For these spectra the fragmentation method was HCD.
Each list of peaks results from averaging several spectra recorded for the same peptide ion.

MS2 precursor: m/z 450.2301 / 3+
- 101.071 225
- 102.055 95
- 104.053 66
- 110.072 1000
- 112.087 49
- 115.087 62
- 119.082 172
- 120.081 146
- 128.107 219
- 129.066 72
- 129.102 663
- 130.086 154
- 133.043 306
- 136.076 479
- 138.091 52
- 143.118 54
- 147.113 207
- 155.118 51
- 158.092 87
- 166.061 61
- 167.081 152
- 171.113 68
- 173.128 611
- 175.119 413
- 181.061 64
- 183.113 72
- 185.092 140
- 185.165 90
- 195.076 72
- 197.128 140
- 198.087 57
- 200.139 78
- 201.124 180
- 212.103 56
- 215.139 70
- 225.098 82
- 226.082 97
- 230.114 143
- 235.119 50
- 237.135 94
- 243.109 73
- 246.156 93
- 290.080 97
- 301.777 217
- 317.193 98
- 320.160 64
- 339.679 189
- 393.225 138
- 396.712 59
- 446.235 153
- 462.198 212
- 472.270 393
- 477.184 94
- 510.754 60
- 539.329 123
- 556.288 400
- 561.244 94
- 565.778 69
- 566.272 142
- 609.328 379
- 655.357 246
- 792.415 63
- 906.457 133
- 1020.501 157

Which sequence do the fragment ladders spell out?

Neutral mass 1347.668 Da (precursor m/z 450.2301, 3+).

Here is the y series, read from the C-terminus and starting from water plus a proton (19.018):
y1 175.119: +156.101 = R
y2 246.156: +71.037 = A
y3 393.225: +147.069 = F
y4 556.288: +163.063 = Y
y5 655.357: +99.069 = V
y6 792.415: +137.058 = H
y? 906.457: +114.042 = possibly N, or G + G
y? 1020.501: +114.044 = N
From the last y ion up to MH+: 328.17 = a gap that this step does not resolve

Sequence with mass gaps: (328.17 Da)N(114.042 Da)HVYFAR.

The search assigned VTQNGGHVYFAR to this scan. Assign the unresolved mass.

328.17 = VTQ (calculated 328.175)
114.042 = GG (calculated 114.043)
Peptide mass: 1347.668 Da (calculated).

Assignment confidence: firm, 99%
Ions assigned: 175.119 (y1+), 246.156 (y2+), 393.225 (y3+), 556.288 (y4+), 655.357 (y5+), 792.415 (y6+), 396.712 (y6++), 906.457 (y8+), 1020.501 (y9+), 510.754 (y9++), 201.124 (b2+), 158.092 (y1-NH3+), 566.272 (y10-NH3++), 183.113 (b2-H2O+), 173.128 (a2+), 212.103 (internal TQ-H2O), 230.114 (internal TQ), 237.135 (internal HV), 243.109 (internal QN), 101.071 (immonium Q), 110.072 (immonium H), 112.087 (immonium R-NH3), 120.081 (immonium F), 136.076 (immonium Y)